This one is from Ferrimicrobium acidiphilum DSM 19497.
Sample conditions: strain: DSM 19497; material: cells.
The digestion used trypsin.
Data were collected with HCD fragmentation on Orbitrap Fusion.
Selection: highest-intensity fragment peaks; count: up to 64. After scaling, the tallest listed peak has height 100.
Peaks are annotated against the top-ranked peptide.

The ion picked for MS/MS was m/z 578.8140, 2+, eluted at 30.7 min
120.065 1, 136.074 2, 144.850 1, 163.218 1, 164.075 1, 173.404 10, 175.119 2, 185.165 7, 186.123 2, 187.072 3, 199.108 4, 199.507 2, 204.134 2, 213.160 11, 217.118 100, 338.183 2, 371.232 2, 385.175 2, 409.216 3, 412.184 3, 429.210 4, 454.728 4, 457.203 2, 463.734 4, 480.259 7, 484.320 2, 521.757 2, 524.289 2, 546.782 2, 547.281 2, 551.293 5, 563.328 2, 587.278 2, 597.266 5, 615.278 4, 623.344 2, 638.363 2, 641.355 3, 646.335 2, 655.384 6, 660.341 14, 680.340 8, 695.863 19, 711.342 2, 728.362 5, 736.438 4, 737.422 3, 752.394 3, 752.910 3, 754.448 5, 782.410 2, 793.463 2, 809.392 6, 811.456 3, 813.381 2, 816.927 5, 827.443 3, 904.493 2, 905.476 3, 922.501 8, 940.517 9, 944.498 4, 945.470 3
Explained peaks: 120.065: y1 +T | 217.118: y2 +P | 213.160: b2 +VL | 484.320: b5 +IGT | 655.384: b7 +NG | 754.448: b8 +V | 811.456: b9 +G | 940.517: b10 +E | 199.108: y2-H2O | 385.175: y4-H2O | 813.381: y9-H2O | 638.363: b7-NH3 | 736.438: b8-H2O | 737.422: b8-NH3 | 793.463: b9-H2O | 922.501: b10-H2O | 185.165: a2 | 187.072: internal GE
Leading candidate: VLIGTNGVGEPT [0.99]
Modifications: none
Theoretical neutral mass: 1155.6136 Da
Source protein: Leucine-binding protein domain-containing protein (FEAC_09740, A0A0D8FYA6)
Location: 279-290
Species: Ferrimicrobium acidiphilum
Termini: one end was not made by the enzyme